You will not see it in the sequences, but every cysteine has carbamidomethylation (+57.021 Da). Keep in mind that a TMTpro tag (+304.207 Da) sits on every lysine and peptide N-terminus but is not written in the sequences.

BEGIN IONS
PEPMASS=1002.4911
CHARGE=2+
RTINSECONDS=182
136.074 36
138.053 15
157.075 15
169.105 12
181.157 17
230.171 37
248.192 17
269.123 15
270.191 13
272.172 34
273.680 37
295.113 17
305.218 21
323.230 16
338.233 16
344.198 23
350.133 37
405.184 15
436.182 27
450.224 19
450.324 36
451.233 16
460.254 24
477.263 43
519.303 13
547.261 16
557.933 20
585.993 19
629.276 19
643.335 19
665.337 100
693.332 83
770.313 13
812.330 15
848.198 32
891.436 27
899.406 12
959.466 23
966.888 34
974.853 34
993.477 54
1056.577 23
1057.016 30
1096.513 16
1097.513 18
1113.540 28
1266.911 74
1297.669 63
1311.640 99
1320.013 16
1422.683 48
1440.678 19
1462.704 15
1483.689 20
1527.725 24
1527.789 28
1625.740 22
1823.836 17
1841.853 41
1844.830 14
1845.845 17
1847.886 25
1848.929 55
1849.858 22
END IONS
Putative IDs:
1) GDSEPTPGCSGLGPGGVR - good
Elemental formula: C76[13C]7H135N23[15N]2O30S
Calculated mass: 2002.9703 Da
Matched intensity: 33%
Cleavages seen: 5 of 17
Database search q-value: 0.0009
Protein match: tRNA-splicing endonuclease subunit Sen15 (TSEN15, Q8WW01)
Location: 5-22
Taxon: Homo sapiens
Neutral mass: 2002.968 Da
Annotated peaks:
m/z 269.123: int(GPGG)
m/z 477.263: b2
m/z 665.337: a4
m/z 693.332: b4
m/z 891.436: b6
m/z 959.466: y10
m/z 993.477: prec-H2O^2+
m/z 1096.513: y12-NH3
m/z 1097.513: y12-NH3 M+1
m/z 1113.540: y12
m/z 1311.640: y14
m/z 1422.683: y15-H2O
m/z 1440.678: y15
m/z 1527.725: y16

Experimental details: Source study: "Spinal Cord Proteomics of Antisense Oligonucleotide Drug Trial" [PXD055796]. Species sampled: Homo sapiens. Sample details: run type: fraction series; material: spinal cord tissue; extract: high-pH reversed-phase peptide fraction; fraction: 43. The protease used was trypsin. Setup: Orbitrap Astral, HCD.